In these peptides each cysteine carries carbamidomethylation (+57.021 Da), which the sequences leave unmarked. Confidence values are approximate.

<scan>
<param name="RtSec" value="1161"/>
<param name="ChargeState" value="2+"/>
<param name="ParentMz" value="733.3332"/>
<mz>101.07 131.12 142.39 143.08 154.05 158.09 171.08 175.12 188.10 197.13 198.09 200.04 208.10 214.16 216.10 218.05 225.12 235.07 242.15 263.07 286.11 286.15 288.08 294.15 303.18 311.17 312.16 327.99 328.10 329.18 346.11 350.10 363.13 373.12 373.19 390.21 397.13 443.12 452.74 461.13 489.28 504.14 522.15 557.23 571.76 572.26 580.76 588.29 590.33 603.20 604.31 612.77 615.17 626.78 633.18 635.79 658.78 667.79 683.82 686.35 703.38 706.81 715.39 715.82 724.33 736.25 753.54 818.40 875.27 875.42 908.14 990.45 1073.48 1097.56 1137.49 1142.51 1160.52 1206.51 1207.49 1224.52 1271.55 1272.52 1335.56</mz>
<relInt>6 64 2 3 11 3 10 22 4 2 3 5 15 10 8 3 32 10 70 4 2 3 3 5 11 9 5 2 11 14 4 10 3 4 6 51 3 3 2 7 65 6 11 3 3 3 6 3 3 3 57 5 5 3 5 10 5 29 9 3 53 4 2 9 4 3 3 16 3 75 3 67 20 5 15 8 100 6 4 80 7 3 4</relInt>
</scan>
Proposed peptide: IQSM[+15.9949]DGDVDVSQR (99%)
Modified residues: oxidation on M4
Bond coverage: 11 of 12
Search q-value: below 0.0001
Fragment assignments: Q immonium = 101.07, y1-NH3 = 158.09, y1 = 175.12, internal QS-CO = 188.10, internal QS-H2O = 198.09, a2 = 214.16, internal QS = 216.10, b2-NH3 = 225.12, internal SM[+15.9949] = 235.07, b2 = 242.15, internal M[+15.9949]D = 263.07, y2-NH3 = 286.15, internal DGD = 288.08, y2 = 303.18, b3-H2O = 311.17, b3-NH3 = 312.16, b3 = 329.18, internal SM[+15.9949]D = 350.10, internal QSM[+15.9949] = 363.13, y3-NH3 = 373.19, y3 = 390.21, y4 = 489.28, y11-CH4SO++ = 580.76, y5 = 604.31, y11++ = 612.77, y12-H2O++ = 667.79, y6-NH3 = 686.35, y6 = 703.38, precursor-H2O++ = 724.33, y7 = 818.40, y8 = 875.42, y9 = 990.45, y10-CH4SO = 1073.48, y10 = 1137.49, y11-CH4SO = 1160.52, y11-H2O = 1206.51, y11-NH3 = 1207.49, y11 = 1224.52, y12-NH3 = 1335.56

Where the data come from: Sample organism: Fusarium graminearum. Conditions of this sample: extract: stress granule-enriched fraction. Proteins were cut into peptides with trypsin. What were the spectra measured on? Q Exactive.